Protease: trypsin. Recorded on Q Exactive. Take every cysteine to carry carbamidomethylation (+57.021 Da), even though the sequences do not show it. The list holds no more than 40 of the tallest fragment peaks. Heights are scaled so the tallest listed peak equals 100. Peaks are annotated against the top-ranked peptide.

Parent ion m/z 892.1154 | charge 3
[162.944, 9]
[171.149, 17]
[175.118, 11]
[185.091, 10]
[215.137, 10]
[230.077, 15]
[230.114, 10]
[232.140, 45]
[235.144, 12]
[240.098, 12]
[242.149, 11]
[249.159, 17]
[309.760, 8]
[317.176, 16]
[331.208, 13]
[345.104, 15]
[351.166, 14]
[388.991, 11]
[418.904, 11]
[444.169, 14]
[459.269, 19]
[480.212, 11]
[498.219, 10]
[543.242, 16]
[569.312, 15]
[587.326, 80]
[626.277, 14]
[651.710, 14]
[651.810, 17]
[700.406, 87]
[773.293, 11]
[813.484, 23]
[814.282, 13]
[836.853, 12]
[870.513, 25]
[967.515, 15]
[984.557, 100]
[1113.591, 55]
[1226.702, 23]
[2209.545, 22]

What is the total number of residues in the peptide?
The peptide is 24 residues long.

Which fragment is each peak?
y1 +R at 175.118, y2 +G at 232.140, y3 +V at 331.208, y4 +Q at 459.269, y5 +Q at 587.326, y6 +I at 700.406, y7 +L at 813.484, y8 +G at 870.513, y9 +N at 984.557, y10 +E at 1113.591, y11 +I at 1226.702, b5 at 543.242, y9-NH3 at 967.515, a2 at 171.149, internal ND at 230.077, internal TQ at 230.114, internal IQ at 242.149, internal NDD at 345.104, internal VNDD at 444.169

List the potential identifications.
  VVNDDVTQEADVYIENGLIQQVGR | very strong, 99%

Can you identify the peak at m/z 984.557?
m/z 984.557 represents y9, namely the last 9 residues (NGLIQQVGR), charge 1+.

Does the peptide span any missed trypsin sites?
No missed sites.

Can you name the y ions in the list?
y1, y2, y3, y4, y5, y6, y7, y8, y9, y10 and y11.